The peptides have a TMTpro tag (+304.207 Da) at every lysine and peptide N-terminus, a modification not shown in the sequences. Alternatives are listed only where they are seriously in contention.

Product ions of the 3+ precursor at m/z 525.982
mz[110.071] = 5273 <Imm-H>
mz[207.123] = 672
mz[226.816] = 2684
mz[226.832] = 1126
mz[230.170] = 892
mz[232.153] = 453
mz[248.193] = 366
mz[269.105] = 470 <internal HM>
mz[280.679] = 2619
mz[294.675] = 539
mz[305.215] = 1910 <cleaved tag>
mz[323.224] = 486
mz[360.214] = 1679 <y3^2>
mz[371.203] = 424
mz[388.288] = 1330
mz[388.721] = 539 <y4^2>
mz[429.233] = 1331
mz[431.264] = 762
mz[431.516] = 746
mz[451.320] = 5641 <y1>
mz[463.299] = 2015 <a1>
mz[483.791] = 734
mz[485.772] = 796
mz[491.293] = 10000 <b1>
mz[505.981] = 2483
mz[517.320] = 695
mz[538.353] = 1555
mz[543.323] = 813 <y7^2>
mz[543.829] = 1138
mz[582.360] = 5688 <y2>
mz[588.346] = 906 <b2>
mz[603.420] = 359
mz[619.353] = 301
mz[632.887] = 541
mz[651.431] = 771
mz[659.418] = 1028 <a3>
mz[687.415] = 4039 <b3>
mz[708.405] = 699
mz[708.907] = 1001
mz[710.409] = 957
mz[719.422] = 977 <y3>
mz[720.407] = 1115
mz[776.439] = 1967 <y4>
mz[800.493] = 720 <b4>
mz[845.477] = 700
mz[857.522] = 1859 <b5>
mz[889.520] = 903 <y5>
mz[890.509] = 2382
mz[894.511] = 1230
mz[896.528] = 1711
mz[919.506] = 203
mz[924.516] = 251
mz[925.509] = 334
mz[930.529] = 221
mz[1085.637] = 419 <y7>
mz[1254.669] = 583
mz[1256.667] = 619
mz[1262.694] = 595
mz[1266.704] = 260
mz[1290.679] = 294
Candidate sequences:
1. WPVIGHMK | 0.99
Modifications: only the fixed ones | Calculated monoisotopic mass: 1574.9252 Da | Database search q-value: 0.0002 | Protein: Protease (Bd1077, Q6MNZ5) | Residues: 205-212 | Taxon: Bdellovibrio bacteriovorus | Measured neutral mass: 1574.924 Da | Residues the ladder does not order: none

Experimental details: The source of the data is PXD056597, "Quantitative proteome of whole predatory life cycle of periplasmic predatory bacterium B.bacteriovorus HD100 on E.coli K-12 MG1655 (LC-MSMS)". The sample comes from Bdellovibrio bacteriovorus HD100. Sample conditions: strain: HD100 and K-12 MG1655; material: cell pellet; genotype: wild type; medium: Ca/HEPES buffer. The proteins were cleaved with trypsin. Data acquired on Orbitrap Fusion Lumos.